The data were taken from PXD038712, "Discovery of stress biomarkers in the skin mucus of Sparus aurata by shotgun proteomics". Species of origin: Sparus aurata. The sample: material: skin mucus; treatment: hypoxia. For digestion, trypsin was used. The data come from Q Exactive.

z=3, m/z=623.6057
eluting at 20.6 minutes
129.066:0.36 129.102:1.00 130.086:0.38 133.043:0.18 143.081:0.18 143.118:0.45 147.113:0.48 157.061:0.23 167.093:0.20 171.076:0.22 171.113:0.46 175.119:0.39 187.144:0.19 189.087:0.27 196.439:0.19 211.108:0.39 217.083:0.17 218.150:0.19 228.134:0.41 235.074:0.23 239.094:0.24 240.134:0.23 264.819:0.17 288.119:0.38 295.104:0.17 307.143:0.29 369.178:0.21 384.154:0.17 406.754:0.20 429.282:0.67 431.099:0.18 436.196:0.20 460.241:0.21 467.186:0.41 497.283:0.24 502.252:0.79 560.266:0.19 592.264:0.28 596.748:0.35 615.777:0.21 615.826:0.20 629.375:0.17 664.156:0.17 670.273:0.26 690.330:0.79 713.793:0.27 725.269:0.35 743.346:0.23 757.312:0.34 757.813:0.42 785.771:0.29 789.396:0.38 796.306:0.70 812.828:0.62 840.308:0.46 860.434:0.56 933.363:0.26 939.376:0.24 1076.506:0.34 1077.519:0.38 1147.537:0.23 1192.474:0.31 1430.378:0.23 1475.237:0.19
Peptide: VQQSSFGTTHAC[Carbamidomethyl]ETC[Carbamidomethyl]R (secure)
Theoretical neutral mass: 1867.7941 Da; Share of listed intensity explained: 28%; Bond coverage: 10 of 15; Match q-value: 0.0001; Source protein: Fucosyltransferase (FUT9, A0A671VPW6); Residues: 337-352; Taxon: Sparus aurata; Observed mass: 1867.795 Da
Ions assigned:
  796.306 y6
  812.828 y14-17^2+
  757.813 y13^2+ iso1
  228.134 b2
  467.186 y7^2+
  211.108 b2-17
  175.119 y1
  596.748 y10^2+
  725.269 y5
  757.312 y13^2+
  1192.474 y10
  713.793 y12^2+
  670.273 y11^2+
  933.363 y7
  436.196 y3
  133.043 imm C(cam)